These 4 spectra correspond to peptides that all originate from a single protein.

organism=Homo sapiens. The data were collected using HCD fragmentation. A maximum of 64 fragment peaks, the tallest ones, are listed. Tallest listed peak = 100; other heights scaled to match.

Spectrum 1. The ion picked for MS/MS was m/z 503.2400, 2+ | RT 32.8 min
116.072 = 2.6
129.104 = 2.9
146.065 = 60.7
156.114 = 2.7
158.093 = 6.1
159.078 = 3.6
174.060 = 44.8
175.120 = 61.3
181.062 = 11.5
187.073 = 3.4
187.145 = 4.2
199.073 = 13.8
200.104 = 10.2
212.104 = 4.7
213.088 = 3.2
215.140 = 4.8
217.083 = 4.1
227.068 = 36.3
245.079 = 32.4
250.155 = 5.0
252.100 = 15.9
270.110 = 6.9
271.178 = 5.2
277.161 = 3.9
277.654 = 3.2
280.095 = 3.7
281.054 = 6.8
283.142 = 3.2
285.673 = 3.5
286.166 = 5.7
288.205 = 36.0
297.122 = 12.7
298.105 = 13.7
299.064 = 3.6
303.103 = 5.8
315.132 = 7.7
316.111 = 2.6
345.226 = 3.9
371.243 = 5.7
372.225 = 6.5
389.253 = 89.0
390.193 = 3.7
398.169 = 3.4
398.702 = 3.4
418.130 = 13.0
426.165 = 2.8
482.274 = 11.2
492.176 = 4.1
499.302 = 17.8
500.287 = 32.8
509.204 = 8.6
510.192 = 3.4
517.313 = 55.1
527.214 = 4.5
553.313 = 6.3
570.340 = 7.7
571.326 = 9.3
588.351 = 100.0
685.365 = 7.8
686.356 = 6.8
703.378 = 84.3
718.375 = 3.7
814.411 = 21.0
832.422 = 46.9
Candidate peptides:
* [Acetyl]-MEDAQTLR: very high
Peak annotations:
116.072 = 2.6 none
129.104 = 2.9 none
146.065 = 60.7 a1+
156.114 = 2.7 none
158.093 = 6.1 y1-NH3+
159.078 = 3.6 int DA-CO
174.060 = 44.8 b1+
175.120 = 61.3 y1+
181.062 = 11.5 none
187.073 = 3.4 int DA
187.145 = 4.2 int TL-CO
199.073 = 13.8 none
200.104 = 10.2 int AQ
212.104 = 4.7 none
213.088 = 3.2 none
215.140 = 4.8 int TL
217.083 = 4.1 int ED-CO
227.068 = 36.3 int ED-H2O
245.079 = 32.4 int ED
250.155 = 5.0 y4-H2O++
252.100 = 15.9 none
270.110 = 6.9 none
271.178 = 5.2 y2-NH3+
277.161 = 3.9 none
277.654 = 3.2 none
280.095 = 3.7 none
281.054 = 6.8 none
283.142 = 3.2 none
285.673 = 3.5 y5-H2O++
286.166 = 5.7 y5-NH3++
288.205 = 36.0 y2+
297.122 = 12.7 none
298.105 = 13.7 none
299.064 = 3.6 none
303.103 = 5.8 b2+
315.132 = 7.7 int DAQ
316.111 = 2.6 none
345.226 = 3.9 none
371.243 = 5.7 y3-H2O+
372.225 = 6.5 y3-NH3+
389.253 = 89.0 y3+
390.193 = 3.7 none
398.169 = 3.4 none
398.702 = 3.4 none
418.130 = 13.0 b3+
426.165 = 2.8 none
482.274 = 11.2 none
492.176 = 4.1 none
499.302 = 17.8 y4-H2O+
500.287 = 32.8 y4-NH3+
509.204 = 8.6 none
510.192 = 3.4 none
517.313 = 55.1 y4+
527.214 = 4.5 none
553.313 = 6.3 none
570.340 = 7.7 y5-H2O+
571.326 = 9.3 y5-NH3+
588.351 = 100.0 y5+
685.365 = 7.8 y6-H2O+
686.356 = 6.8 y6-NH3+
703.378 = 84.3 y6+
718.375 = 3.7 none
814.411 = 21.0 y7-H2O+
832.422 = 46.9 y7+

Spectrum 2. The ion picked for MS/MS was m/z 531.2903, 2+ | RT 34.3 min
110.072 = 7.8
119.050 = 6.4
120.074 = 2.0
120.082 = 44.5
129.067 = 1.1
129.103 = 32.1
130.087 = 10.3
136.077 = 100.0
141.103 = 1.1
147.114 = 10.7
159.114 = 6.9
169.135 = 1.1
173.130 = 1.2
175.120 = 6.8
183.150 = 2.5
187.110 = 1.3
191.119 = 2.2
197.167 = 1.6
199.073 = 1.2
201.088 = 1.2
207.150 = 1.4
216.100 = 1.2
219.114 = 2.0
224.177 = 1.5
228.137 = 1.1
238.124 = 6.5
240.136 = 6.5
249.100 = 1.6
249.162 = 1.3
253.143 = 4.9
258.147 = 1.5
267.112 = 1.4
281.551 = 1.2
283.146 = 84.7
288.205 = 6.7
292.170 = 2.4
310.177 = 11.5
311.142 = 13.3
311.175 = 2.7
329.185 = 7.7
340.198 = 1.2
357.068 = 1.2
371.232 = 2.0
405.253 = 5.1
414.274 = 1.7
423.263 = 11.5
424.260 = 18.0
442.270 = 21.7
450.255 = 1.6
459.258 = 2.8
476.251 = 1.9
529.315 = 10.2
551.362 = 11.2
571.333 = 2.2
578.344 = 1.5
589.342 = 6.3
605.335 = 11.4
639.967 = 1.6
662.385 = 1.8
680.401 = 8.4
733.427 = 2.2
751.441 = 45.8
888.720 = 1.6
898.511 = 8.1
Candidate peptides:
* YFAEKLYK: very high
Peak annotations:
110.072 = 7.8 none
119.050 = 6.4 none
120.074 = 2.0 none
120.082 = 44.5 Imm-F
129.067 = 1.1 none
129.103 = 32.1 y1-H2O+
130.087 = 10.3 y1-NH3+
136.077 = 100.0 Imm-Y
141.103 = 1.1 none
147.114 = 10.7 y1+
159.114 = 6.9 none
169.135 = 1.1 none
173.130 = 1.2 none
175.120 = 6.8 none
183.150 = 2.5 none
187.110 = 1.3 none
191.119 = 2.2 int FA-CO
197.167 = 1.6 none
199.073 = 1.2 none
201.088 = 1.2 int AE
207.150 = 1.4 none
216.100 = 1.2 none
219.114 = 2.0 int FA
224.177 = 1.5 none
228.137 = 1.1 none
238.124 = 6.5 none
240.136 = 6.5 int EK-H2O
249.100 = 1.6 none
249.162 = 1.3 none
253.143 = 4.9 none
258.147 = 1.5 int EK
267.112 = 1.4 none
281.551 = 1.2 none
283.146 = 84.7 a2+
288.205 = 6.7 none
292.170 = 2.4 y2-H2O+
310.177 = 11.5 y2+
311.142 = 13.3 b2+
311.175 = 2.7 int AEK-H2O
329.185 = 7.7 int AEK
340.198 = 1.2 none
357.068 = 1.2 none
371.232 = 2.0 int EKL
405.253 = 5.1 y3-H2O+
414.274 = 1.7 none
423.263 = 11.5 y3+
424.260 = 18.0 none
442.270 = 21.7 int AEKL
450.255 = 1.6 none
459.258 = 2.8 none
476.251 = 1.9 int FAEK
529.315 = 10.2 none
551.362 = 11.2 y4+
571.333 = 2.2 none
578.344 = 1.5 none
589.342 = 6.3 none
605.335 = 11.4 none
639.967 = 1.6 none
662.385 = 1.8 none
680.401 = 8.4 y5+
733.427 = 2.2 y6-H2O+
751.441 = 45.8 y6+
888.720 = 1.6 none
898.511 = 8.1 y7+

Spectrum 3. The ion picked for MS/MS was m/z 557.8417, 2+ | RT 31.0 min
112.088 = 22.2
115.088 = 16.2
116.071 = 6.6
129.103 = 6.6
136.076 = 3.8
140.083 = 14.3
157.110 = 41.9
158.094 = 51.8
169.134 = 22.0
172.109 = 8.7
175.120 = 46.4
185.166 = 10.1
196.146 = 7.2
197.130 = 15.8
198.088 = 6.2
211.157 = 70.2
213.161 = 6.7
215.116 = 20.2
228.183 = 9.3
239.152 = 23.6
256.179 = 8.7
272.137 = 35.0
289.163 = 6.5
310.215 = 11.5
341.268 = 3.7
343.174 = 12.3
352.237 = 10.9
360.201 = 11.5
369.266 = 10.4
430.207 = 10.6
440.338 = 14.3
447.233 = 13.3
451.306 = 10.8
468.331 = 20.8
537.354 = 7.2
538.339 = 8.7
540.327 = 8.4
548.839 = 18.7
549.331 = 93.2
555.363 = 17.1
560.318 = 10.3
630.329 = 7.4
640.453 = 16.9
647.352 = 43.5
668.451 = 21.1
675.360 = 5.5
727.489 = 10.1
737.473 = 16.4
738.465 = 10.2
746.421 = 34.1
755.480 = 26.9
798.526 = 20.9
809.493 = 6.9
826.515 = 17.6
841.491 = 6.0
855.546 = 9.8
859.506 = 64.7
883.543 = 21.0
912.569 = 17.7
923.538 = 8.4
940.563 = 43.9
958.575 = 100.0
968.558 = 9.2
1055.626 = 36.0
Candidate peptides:
* RVLVSLSAGGR: very high
Peak annotations:
112.088 = 22.2 Imm-R-NH3
115.088 = 16.2 none
116.071 = 6.6 none
129.103 = 6.6 none
136.076 = 3.8 none
140.083 = 14.3 none
157.110 = 41.9 y1-H2O+
158.094 = 51.8 y1-NH3+
169.134 = 22.0 none
172.109 = 8.7 none
175.120 = 46.4 y1+
185.166 = 10.1 int VL-CO
196.146 = 7.2 none
197.130 = 15.8 none
198.088 = 6.2 none
211.157 = 70.2 none
213.161 = 6.7 int VL
215.116 = 20.2 y2-NH3+
228.183 = 9.3 a2+
239.152 = 23.6 b2-NH3+
256.179 = 8.7 b2+
272.137 = 35.0 y3-NH3+
289.163 = 6.5 y3+
310.215 = 11.5 none
341.268 = 3.7 a3+
343.174 = 12.3 y4-NH3+
352.237 = 10.9 b3-NH3+
360.201 = 11.5 y4+
369.266 = 10.4 b3+
430.207 = 10.6 y5-NH3+
440.338 = 14.3 a4+
447.233 = 13.3 y5+
451.306 = 10.8 b4-NH3+
468.331 = 20.8 b4+
537.354 = 7.2 b5-H2O+
538.339 = 8.7 b5-NH3+
540.327 = 8.4 none
548.839 = 18.7 precursor-H2O++
549.331 = 93.2 precursor-NH3++
555.363 = 17.1 b5+
560.318 = 10.3 y6+
630.329 = 7.4 y7-NH3+
640.453 = 16.9 a6+
647.352 = 43.5 y7+
668.451 = 21.1 b6+
675.360 = 5.5 none
727.489 = 10.1 a7+
737.473 = 16.4 b7-H2O+
738.465 = 10.2 none
746.421 = 34.1 y8+
755.480 = 26.9 b7+
798.526 = 20.9 a8+
809.493 = 6.9 b8-NH3+
826.515 = 17.6 b8+
841.491 = 6.0 y9-H2O+
855.546 = 9.8 a9+
859.506 = 64.7 y9+
883.543 = 21.0 b9+
912.569 = 17.7 a10+
923.538 = 8.4 b10-NH3+
940.563 = 43.9 b10+
958.575 = 100.0 y10+
968.558 = 9.2 none
1055.626 = 36.0 none

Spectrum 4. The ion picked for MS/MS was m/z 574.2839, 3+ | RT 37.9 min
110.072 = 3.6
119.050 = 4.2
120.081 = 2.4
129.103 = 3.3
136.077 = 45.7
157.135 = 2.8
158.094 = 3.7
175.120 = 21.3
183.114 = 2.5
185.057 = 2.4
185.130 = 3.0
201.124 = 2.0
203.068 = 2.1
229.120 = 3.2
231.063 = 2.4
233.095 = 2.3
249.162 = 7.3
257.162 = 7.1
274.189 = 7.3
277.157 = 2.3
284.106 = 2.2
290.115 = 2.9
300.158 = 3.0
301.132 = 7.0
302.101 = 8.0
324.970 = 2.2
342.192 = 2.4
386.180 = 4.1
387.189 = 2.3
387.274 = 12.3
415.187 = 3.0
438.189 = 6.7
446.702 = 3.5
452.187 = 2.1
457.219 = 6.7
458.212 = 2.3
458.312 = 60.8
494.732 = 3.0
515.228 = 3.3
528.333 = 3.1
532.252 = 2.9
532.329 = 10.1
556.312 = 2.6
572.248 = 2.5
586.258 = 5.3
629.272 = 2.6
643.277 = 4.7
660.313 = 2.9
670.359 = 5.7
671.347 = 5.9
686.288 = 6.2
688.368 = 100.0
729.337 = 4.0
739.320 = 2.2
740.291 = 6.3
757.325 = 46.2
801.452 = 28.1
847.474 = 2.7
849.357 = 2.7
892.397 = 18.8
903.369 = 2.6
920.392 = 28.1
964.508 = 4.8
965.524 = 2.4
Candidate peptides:
* AGGRDEGNYLDDALVR: very high
Peak annotations:
110.072 = 3.6 none
119.050 = 4.2 none
120.081 = 2.4 none
129.103 = 3.3 none
136.077 = 45.7 Imm-Y
157.135 = 2.8 int AL-CO
158.094 = 3.7 a3+
175.120 = 21.3 y1+
183.114 = 2.5 none
185.057 = 2.4 none
185.130 = 3.0 int AL
201.124 = 2.0 int LD-CO
203.068 = 2.1 int DD-CO
229.120 = 3.2 int LD
231.063 = 2.4 int DD
233.095 = 2.3 none
249.162 = 7.3 int YL-CO
257.162 = 7.1 y2-NH3+
274.189 = 7.3 y2+
277.157 = 2.3 int YL
284.106 = 2.2 none
290.115 = 2.9 none
300.158 = 3.0 int DAL
301.132 = 7.0 none
302.101 = 8.0 int DEG
324.970 = 2.2 none
342.192 = 2.4 b4+
386.180 = 4.1 int GGRD
387.189 = 2.3 none
387.274 = 12.3 y3+
415.187 = 3.0 int LDDA
438.189 = 6.7 none
446.702 = 3.5 none
452.187 = 2.1 b9-NH3++
457.219 = 6.7 b5+
458.212 = 2.3 none
458.312 = 60.8 y4+
494.732 = 3.0 none
515.228 = 3.3 none
528.333 = 3.1 none
532.252 = 2.9 none
532.329 = 10.1 none
556.312 = 2.6 y5-NH3+
572.248 = 2.5 none
586.258 = 5.3 b6+
629.272 = 2.6 none
643.277 = 4.7 b7+
660.313 = 2.9 none
670.359 = 5.7 y6-H2O+
671.347 = 5.9 y6-NH3+
686.288 = 6.2 none
688.368 = 100.0 y6+
729.337 = 4.0 a8+
739.320 = 2.2 b8-H2O+
740.291 = 6.3 none
757.325 = 46.2 b8+
801.452 = 28.1 y7+
847.474 = 2.7 none
849.357 = 2.7 none
892.397 = 18.8 a9+
903.369 = 2.6 b9-NH3+
920.392 = 28.1 b9+
964.508 = 4.8 y8+
965.524 = 2.4 none

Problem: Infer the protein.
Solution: Annexin A4 (ANXA4, P09525).

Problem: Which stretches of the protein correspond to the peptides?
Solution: MEDAQTLR (17-24), RVLVSLSAGGR (150-160), AGGRDEGNYLDDALVR (157-172), YFAEKLYK (249-256).

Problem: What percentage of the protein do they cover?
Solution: 39 of the 319 residues, or 12%.